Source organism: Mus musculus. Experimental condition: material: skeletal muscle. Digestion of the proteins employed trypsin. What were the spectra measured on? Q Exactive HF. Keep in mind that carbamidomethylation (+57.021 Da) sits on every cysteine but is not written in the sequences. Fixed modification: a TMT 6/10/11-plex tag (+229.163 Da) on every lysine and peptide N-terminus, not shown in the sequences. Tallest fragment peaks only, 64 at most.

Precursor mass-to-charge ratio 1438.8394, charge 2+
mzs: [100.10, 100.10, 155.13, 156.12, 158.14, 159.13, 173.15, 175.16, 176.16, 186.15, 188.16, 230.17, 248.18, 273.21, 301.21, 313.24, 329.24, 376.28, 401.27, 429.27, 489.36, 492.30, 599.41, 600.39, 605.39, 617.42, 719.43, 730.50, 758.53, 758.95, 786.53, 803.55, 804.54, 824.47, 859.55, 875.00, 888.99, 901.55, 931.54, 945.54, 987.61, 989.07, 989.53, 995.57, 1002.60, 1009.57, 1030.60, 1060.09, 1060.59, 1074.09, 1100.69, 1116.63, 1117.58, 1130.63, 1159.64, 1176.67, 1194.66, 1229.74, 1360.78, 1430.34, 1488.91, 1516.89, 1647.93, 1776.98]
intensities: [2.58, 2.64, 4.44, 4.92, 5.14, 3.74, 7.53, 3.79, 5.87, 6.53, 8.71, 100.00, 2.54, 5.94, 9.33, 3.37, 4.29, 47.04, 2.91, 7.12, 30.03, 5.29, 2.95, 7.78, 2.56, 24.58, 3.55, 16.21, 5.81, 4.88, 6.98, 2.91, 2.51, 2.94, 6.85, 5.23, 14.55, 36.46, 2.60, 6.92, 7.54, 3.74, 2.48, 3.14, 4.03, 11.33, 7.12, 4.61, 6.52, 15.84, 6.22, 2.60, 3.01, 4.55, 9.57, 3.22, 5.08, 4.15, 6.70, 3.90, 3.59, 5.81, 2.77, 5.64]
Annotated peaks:
ion	m/z
y1	376.28
y2	489.36
y3	617.42
y4	730.50
y5	859.55
y6	987.61
y7	1100.69
y8	1229.74
y9	1360.78
b1	301.21
b2	429.27
b3	786.53
b4	901.55
b5	1030.60
b6	1159.64
b7	1516.89
b8	1647.93
b8^2	824.47
b9	1776.98
b9^2	888.99
b10^2	945.54
b11^2	1009.57
b12^2	1074.09
b13^2	1130.63
b14^2	1194.66
y3-18	599.41
y3-17	600.39
a1	273.21
a2	401.27
a3	758.53
a5	1002.60
tag ion	230.17
Proposed sequence: AQKDEEKMEIQEIQLK
Estimated confidence: 0.99
Mods: only the fixed ones
Calculated monoisotopic mass: 2875.6500 Da
Precursor mass error: +4.9 ppm
Intensity explained: 76%
Bond coverage: 15 of 15
Protein match: Tropomyosin alpha-1 chain (Tpm1, P58771)
Protein positions: 134-149
Taxon: Mus musculus
Measured neutral mass: 2875.664 Da
Residues whose order the peaks leave open: none